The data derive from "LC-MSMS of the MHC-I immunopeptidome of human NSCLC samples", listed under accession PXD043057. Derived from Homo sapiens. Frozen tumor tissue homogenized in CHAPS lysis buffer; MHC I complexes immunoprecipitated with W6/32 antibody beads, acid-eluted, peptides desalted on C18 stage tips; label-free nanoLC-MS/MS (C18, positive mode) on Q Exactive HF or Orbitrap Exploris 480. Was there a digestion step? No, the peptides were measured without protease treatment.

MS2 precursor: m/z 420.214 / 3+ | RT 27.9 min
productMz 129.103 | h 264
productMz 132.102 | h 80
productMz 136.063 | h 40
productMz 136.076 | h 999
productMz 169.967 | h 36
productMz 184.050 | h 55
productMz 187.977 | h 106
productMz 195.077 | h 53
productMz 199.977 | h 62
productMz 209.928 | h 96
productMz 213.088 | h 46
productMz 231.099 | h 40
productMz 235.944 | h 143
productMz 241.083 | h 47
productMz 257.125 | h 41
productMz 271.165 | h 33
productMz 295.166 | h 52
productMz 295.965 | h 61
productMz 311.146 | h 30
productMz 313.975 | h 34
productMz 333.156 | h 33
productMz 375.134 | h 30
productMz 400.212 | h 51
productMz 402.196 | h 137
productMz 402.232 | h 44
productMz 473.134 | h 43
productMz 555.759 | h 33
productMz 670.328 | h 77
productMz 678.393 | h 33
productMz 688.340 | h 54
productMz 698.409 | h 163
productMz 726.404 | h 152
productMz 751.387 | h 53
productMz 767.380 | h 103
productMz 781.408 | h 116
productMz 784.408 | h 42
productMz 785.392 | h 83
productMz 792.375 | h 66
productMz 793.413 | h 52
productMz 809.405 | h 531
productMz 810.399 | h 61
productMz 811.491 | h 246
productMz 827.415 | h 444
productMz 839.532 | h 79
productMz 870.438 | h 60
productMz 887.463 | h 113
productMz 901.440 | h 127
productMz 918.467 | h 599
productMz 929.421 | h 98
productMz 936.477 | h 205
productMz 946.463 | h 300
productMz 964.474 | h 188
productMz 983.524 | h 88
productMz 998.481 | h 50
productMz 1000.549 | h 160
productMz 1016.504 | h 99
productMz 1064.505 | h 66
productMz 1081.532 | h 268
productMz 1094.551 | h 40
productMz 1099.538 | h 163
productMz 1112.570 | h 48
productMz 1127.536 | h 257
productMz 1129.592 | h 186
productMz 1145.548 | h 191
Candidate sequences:
1) EEQRQRHYL - 99%
Modified residues: none
Chemical formula: C53H83N19O17
Share of listed intensity explained: 46%
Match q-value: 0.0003
From protein: Echinoderm microtubule-associated protein-like 2 (EML2, O95834)
Observed mass: 1257.620 Da
Matched peaks:
productMz 129.103 | h 264 | ion ?
productMz 132.102 | h 80 | ion y1
productMz 136.063 | h 40 | ion ?
productMz 136.076 | h 999 | ion immonium Y
productMz 169.967 | h 36 | ion ?
productMz 184.050 | h 55 | ion ?
productMz 187.977 | h 106 | ion ?
productMz 195.077 | h 53 | ion ?
productMz 199.977 | h 62 | ion ?
productMz 209.928 | h 96 | ion ?
productMz 213.088 | h 46 | ion ?
productMz 231.099 | h 40 | ion a2
productMz 235.944 | h 143 | ion ?
productMz 241.083 | h 47 | ion b2-H2O
productMz 257.125 | h 41 | ion ?
productMz 271.165 | h 33 | ion ?
productMz 295.166 | h 52 | ion y2
productMz 295.965 | h 61 | ion ?
productMz 311.146 | h 30 | ion ?
productMz 313.975 | h 34 | ion ?
productMz 333.156 | h 33 | ion ?
productMz 375.134 | h 30 | ion ?
productMz 400.212 | h 51 | ion ?
productMz 402.196 | h 137 | ion ?
productMz 402.232 | h 44 | ion ?
productMz 473.134 | h 43 | ion ?
productMz 555.759 | h 33 | ion b8-NH3++
productMz 670.328 | h 77 | ion ?
productMz 678.393 | h 33 | ion ?
productMz 688.340 | h 54 | ion ?
productMz 698.409 | h 163 | ion ?
productMz 726.404 | h 152 | ion ?
productMz 751.387 | h 53 | ion ?
productMz 767.380 | h 103 | ion ?
productMz 781.408 | h 116 | ion ?
productMz 784.408 | h 42 | ion ?
productMz 785.392 | h 83 | ion ?
productMz 792.375 | h 66 | ion ?
productMz 793.413 | h 52 | ion ?
productMz 809.405 | h 531 | ion b6-H2O
productMz 810.399 | h 61 | ion ?
productMz 811.491 | h 246 | ion ?
productMz 827.415 | h 444 | ion b6
productMz 839.532 | h 79 | ion ?
productMz 870.438 | h 60 | ion ?
productMz 887.463 | h 113 | ion ?
productMz 901.440 | h 127 | ion ?
productMz 918.467 | h 599 | ion ?
productMz 929.421 | h 98 | ion ?
productMz 936.477 | h 205 | ion a7
productMz 946.463 | h 300 | ion b7-H2O
productMz 964.474 | h 188 | ion b7
productMz 983.524 | h 88 | ion y7-NH3
productMz 998.481 | h 50 | ion ?
productMz 1000.549 | h 160 | ion y7
productMz 1016.504 | h 99 | ion ?
productMz 1064.505 | h 66 | ion ?
productMz 1081.532 | h 268 | ion ?
productMz 1094.551 | h 40 | ion ?
productMz 1099.538 | h 163 | ion a8
productMz 1112.570 | h 48 | ion y8-NH3
productMz 1127.536 | h 257 | ion b8
productMz 1129.592 | h 186 | ion y8
productMz 1145.548 | h 191 | ion ?